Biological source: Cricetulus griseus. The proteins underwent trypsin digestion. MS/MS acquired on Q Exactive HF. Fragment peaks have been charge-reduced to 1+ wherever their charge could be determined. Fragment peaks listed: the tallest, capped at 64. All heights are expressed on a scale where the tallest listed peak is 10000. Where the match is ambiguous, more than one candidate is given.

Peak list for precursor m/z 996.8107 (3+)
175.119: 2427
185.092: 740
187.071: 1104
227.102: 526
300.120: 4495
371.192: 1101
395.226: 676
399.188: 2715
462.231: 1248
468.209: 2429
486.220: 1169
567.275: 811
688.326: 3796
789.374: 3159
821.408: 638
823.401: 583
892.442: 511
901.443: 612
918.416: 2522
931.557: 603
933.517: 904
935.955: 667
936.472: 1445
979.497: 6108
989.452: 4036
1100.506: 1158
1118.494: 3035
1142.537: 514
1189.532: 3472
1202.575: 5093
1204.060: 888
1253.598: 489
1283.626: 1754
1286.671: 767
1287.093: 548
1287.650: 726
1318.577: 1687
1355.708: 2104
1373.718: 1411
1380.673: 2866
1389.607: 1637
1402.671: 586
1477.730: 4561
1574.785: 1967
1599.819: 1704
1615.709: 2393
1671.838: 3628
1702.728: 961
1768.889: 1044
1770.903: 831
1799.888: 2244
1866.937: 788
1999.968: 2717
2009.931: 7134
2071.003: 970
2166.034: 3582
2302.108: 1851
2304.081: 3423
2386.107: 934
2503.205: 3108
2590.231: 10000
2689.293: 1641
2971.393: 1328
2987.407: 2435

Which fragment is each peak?
175.119 y1 | 462.231 y4 | 688.326 y6 | 789.374 y7 | 918.416 y8 | 989.452 y9 | 1118.494 y10 | 1189.532 y11 | 1318.577 y12 | 1389.607 y13 | 1615.709 y15 | 1702.728 y16 | 2009.931 y19 | 2166.034 y20 | 1202.575 y22++ | 2503.205 y23 | 2590.231 y24 | 2689.293 y25 | 1402.671 y26++ | 185.092 b2 | 300.120 b3 | 399.188 b4 | 486.220 b5 | 823.401 b8 | 979.497 b9 | 1286.671 b12 | 1373.718 b13 | 1599.819 b15 | 1799.888 b17 | 1999.968 b19 | 2071.003 b20 | 2386.107 y22-H2O | 468.209 b5-H2O | 567.275 b6-H2O | 1355.708 b13-H2O | 1142.537 b22-NH3++ | 371.192 a4 | 187.071 int. AD | 227.102 int. PE | 395.226 int. PPLS

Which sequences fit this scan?
(+42.01)-AADVSVTHRPPLSPEAEAEAETPETADR - 99%

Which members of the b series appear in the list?
b2, b3, b4, b5, b8, b9, b12, b13, b15, b17, b19 and b20.